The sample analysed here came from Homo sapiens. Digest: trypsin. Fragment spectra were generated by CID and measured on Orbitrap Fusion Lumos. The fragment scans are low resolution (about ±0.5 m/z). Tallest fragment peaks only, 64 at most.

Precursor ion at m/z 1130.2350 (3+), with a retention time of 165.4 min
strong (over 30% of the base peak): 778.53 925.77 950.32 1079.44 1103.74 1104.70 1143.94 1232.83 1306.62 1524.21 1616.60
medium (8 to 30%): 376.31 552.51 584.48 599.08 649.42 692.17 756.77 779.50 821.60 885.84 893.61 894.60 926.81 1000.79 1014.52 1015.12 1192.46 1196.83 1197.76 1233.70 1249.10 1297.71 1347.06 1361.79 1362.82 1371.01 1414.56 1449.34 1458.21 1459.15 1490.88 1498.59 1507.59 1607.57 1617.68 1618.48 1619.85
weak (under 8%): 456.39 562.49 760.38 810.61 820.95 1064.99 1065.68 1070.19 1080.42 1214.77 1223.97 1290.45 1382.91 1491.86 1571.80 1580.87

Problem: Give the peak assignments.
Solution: 376.31 (y1), 456.39 (b2), 552.51 (y8^2), 562.49 (y3), 584.48 (b3), 599.08 (b8^2), 649.42 (y4), 692.17 (b10^2), 756.77 (b11^2), 778.53 (y5), 779.50 (y5+i), 820.95 (b12^2), 885.84 (b13^2), 893.61 (y6), 894.60 (y6+i), 925.77 (b6), 926.81 (b6+i), 950.32 (b14^2), 1014.52 (b15^2), 1070.19 (b16-H2O^2), 1079.44 (b16^2), 1103.74 (y8), 1104.70 (y8+i), 1143.94 (b17^2), 1192.46 (b18^2), 1196.83 (b8), 1197.76 (b8+i), 1214.77 (y9-H2O), 1232.83 (y9 or y19^2), 1249.10 (b19^2), 1290.45 (y20^2), 1306.62 (b20^2), 1347.06 (y21^2), 1361.79 (y10), 1362.82 (y10+i), 1371.01 (b21^2), 1382.91 (b10), 1414.56 (b22^2), 1490.88 (y11), 1491.86 (y11+i), 1507.59 (b24^2), 1524.21 (y24^2), 1619.85 (y12)

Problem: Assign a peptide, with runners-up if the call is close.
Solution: (+229.16)-LLQIIDRDGEEEEEEEEPLDESSVK(+229.16) [99%]

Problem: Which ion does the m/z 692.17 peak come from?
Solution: The peak at m/z 692.17 comes from b10^2, that is, the first 10 residues (LLQIIDRDGE), charge 2+.

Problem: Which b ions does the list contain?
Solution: b2, b3, b6, b8, b10, b11, b12, b13, b14, b15, b16, b17, b18, b19, b20, b21, b22 and b24.

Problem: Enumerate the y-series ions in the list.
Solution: y1, y3, y4, y5, y6, y8, y10, y11, y12, y20, y21 and y24.

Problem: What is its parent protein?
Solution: Beta-catenin-like protein 1 (CTNNBL1, Q8WYA6), residues 59 to 83.